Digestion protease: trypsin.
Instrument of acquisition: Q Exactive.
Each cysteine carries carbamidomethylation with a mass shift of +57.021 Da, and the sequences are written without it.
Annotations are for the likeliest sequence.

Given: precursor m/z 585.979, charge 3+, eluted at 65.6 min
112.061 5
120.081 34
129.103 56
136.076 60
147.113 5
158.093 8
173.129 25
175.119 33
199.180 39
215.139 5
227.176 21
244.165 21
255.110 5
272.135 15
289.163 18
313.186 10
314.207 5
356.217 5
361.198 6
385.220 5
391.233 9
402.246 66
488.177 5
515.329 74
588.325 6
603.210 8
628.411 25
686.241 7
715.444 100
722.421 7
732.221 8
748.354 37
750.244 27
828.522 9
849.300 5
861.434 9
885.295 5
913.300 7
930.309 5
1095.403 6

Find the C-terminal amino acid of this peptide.
Arginine, symbol R.

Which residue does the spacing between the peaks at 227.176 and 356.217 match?
For a gap of 129.041, the match is glutamate (E), with residue mass 129.043.

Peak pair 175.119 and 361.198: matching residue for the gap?
Observed 186.079, residue mass 186.079, matched to tryptophan (W).

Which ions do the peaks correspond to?
* 175.119 = y1 +R
* 361.198 = y2 +W
* 588.325 = y4 +NL
* 748.354 = y5 +C
* 861.434 = y6 +L
* 227.176 = b2 +LL
* 356.217 = b3 +E
* 158.093 = y1-NH3
* 199.180 = a2

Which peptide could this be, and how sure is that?
LLEIGPGNTLCNLWR
Estimated probability: 0.99
Lower-ranked matches: -

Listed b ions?
b2 and b3.

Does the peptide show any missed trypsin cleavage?
No site was missed.